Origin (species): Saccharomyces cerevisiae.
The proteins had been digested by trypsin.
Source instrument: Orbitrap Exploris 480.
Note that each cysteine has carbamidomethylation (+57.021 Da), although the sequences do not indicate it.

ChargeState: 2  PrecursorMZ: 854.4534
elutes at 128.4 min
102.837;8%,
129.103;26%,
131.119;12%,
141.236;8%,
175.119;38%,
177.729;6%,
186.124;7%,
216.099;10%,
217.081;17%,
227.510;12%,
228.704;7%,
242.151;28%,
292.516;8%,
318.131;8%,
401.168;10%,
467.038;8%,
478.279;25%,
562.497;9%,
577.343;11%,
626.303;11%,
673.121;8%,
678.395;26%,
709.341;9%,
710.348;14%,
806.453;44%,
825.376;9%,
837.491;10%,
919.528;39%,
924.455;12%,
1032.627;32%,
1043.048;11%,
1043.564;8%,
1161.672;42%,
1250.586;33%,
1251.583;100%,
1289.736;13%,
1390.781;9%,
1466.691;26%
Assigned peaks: 175.119: y1, 217.081: b2, 242.151: internal LQ, 318.131: b3, 401.168: b4-H2O, 478.279: y4, 577.343: y5, 678.395: y6, 806.453: y7, 919.528: y8, 1032.627: y9, 1161.672: y10, 1289.736: y11, 1390.781: y12
Suggested sequence: SETTQELLQTVGFVR [90%]
Modified residues: none
Elemental formula: C74H122N20O26
Backbone bonds with an ion: 11 of 14
Protein match: Probable proline--tRNA ligase, mitochondrial (AIM10, P39965)
Residues: 26-40
Organism: Saccharomyces cerevisiae
Residues whose order the peaks leave open: S1-E2, G12-V14